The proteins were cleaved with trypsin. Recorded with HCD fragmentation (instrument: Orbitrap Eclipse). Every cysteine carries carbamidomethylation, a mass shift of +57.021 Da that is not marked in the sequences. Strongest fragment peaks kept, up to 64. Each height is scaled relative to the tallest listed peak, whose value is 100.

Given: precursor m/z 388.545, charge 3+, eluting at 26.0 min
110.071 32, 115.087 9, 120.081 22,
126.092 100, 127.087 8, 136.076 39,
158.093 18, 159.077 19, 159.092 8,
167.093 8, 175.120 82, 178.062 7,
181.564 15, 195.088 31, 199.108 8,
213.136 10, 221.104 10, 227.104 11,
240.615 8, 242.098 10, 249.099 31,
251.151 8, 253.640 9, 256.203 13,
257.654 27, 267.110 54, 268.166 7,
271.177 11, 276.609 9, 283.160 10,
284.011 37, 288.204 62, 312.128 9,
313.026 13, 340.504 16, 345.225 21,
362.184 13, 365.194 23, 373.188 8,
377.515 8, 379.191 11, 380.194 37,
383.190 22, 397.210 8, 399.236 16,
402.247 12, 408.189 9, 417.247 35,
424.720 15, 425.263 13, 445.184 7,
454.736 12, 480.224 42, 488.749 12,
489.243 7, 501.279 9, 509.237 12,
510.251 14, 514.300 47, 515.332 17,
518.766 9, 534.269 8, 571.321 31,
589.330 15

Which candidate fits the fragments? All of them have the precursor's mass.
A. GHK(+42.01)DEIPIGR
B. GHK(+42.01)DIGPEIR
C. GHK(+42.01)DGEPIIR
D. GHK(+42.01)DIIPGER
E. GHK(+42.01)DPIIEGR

B
Series b and y, matched ions: 6 for A, 10 for B, 6 for C, 6 for D and 5 for E.

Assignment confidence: firm
Annotation:
126.092 → immonium K(ac)-NH3
175.120 → y1
288.204 → y2
514.300 → y4
480.224 → b4
417.247 → y3
110.071 → immonium H
195.088 → b2
571.321 → y5
257.654 → y4++
365.194 → b3
383.190 → int(DIGP)
158.093 → y1-NH3
399.236 → y3-H2O
271.177 → y2-NH3
240.615 → b4++
167.093 → a2
397.210 → int(IGPE)
268.166 → int(IGP)